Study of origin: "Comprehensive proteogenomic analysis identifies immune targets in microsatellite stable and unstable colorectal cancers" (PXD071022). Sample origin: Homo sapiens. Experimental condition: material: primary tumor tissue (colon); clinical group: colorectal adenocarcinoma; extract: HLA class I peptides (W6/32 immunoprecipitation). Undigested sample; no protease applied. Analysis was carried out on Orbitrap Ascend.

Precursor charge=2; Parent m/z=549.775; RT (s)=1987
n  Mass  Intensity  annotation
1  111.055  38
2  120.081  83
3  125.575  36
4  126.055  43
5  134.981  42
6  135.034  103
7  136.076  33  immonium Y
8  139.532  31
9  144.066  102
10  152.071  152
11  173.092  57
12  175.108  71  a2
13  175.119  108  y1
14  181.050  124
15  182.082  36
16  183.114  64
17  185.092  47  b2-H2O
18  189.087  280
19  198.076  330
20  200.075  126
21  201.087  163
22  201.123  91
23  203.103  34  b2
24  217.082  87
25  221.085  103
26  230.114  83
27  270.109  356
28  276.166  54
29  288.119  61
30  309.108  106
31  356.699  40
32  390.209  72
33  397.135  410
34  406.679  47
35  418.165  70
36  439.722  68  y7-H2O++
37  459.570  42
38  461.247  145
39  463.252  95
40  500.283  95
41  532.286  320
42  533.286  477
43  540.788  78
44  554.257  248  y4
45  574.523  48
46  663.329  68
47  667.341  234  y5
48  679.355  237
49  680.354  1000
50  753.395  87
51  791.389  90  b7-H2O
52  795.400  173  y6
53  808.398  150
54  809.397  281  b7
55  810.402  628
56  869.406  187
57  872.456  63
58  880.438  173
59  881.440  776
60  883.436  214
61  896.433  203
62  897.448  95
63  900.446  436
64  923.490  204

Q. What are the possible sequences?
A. TTTQLYTDR
How sure: near certain, 99%
Likely interfering peptide: DTAEFAANTR (2+, m/z 548.26): b2 217.082, y2 276.166, b3 288.119, y3 390.209, y4 461.247, y5 532.286, y6 679.355, y7 808.398